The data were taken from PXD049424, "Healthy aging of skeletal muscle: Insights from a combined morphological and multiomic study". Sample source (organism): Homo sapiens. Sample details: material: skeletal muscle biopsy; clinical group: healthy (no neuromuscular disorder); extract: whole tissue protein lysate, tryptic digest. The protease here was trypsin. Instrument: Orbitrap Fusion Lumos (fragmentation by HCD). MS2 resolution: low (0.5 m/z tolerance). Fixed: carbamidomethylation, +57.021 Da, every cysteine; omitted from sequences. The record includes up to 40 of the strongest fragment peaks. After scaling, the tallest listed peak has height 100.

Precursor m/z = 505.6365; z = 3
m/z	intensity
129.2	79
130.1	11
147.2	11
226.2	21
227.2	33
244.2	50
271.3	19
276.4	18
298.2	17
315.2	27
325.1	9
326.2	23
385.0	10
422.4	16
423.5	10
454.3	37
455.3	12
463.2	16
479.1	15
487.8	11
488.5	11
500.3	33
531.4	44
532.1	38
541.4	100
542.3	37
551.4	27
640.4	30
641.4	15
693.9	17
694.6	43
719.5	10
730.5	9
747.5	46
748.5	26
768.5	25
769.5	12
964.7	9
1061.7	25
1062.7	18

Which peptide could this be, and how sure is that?
KPEVPPVKVPEAPK (confident, 99%)

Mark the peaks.
541.4 (y5+); 129.2 (y1-H2O+); 244.2 (y2+); 747.5 (b7+); 531.4 (y10++); 454.3 (b4+); 542.3 (y5+ iso1); 640.4 (y6+); 551.4 (b5+); 315.2 (y3+); 748.5 (b7+ iso1); 1061.7 (y10+); 768.5 (y7+); 226.2 (b2+); 271.3 (y5++); 276.4 (b5++); 1062.7 (y10+ iso1); 298.2 (y3-NH3+); 693.9 (y13++); 463.2 (y13+++); 641.4 (y6+ iso1); 769.5 (y7+ iso1); 455.3 (b4+ iso1); 487.8 (b9++); 147.2 (y1+); 385.0 (y7++); 964.7 (y9+); 730.5 (b7-NH3+)

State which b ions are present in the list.
b2, b4, b5, b7 and b9.